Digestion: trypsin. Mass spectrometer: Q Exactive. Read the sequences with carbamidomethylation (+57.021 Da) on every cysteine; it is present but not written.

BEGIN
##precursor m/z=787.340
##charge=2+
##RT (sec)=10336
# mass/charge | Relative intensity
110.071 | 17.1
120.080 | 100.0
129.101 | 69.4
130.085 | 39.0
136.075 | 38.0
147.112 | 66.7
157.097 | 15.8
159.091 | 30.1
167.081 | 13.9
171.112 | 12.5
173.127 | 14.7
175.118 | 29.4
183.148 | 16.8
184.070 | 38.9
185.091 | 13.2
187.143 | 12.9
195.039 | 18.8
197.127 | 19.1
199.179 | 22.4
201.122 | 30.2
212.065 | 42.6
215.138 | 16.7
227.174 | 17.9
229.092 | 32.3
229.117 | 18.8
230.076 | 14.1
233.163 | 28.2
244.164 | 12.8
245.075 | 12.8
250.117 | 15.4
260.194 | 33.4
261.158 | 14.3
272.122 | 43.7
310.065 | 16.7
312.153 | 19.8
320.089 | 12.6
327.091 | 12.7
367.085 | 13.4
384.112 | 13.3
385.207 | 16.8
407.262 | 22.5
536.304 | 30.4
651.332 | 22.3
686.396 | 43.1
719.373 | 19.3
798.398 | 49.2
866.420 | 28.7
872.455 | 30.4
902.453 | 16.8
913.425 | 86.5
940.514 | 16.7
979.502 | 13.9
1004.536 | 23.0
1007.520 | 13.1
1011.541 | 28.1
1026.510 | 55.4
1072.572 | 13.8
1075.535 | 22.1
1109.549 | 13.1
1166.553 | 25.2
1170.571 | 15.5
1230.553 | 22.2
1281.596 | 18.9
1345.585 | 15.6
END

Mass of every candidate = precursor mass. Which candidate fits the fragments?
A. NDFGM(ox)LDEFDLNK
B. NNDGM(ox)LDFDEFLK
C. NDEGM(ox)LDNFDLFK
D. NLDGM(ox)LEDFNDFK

Select B (NNDGM(ox)LDFDEFLK). Count the b and y ions that match: 3 for A, 11 for B, 3 for C and 1 for D.

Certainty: highly likely
Fragment ions: 120.080 -> imm. F; 129.101 -> y1-H2O; 130.085 -> y1-NH3; 147.112 -> y1; 212.065 -> b2-NH3; 229.092 -> b2; 260.194 -> y2; 320.089 -> int DGM(ox); 327.091 -> b3-NH3; 384.112 -> b4-NH3; 407.262 -> y3; 536.304 -> y4; 651.332 -> y5; 798.398 -> y6; 913.425 -> y7; 1026.510 -> y8; 1109.549 -> y9-CH4SO; 1230.553 -> y10; 1281.596 -> y11-CH4SO; 1345.585 -> y11